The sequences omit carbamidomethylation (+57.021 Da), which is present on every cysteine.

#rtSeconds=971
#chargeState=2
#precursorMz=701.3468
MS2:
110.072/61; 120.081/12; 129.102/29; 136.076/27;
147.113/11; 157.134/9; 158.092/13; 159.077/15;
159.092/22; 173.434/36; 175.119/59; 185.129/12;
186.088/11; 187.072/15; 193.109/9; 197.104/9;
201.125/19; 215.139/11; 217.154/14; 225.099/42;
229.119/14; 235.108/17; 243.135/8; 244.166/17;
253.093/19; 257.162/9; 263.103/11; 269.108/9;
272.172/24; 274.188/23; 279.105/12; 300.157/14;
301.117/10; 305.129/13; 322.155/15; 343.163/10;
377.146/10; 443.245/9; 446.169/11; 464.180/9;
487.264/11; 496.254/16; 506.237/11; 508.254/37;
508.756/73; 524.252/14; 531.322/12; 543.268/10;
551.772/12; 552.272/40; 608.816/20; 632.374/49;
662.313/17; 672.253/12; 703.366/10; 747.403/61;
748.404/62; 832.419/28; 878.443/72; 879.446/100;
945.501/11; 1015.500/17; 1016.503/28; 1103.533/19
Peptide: ADISHMDTSAVVR
Conf.: 0.99
Mods: none
Theoretical neutral mass: 1400.6718 Da
Error: +5.2 ppm
Explained intensity: 35%
Stretches of unproven order: A1-D2, S9-V11
Assignments:
m/z 110.072: immonium H
m/z 158.092: y(1)-17
m/z 159.077: a(2)
m/z 175.119: y(1)
m/z 187.072: b(2)
m/z 257.162: y(2)-17
m/z 274.188: y(2)
m/z 300.157: b(3)
m/z 496.254: a(5)
m/z 506.237: b(5)-18
m/z 508.254: y(9)^2+
m/z 524.252: b(5)
m/z 531.322: y(5)
m/z 551.772: y(10)^2+
m/z 632.374: y(6)
m/z 747.403: y(7)
m/z 878.443: y(8)
m/z 1015.500: y(9)

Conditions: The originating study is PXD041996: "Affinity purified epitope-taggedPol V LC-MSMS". Organism(s): Arabidopsis thaliana. Protein cleavage by trypsin. Mass spectrometer Q Exactive, fragmentation HCD.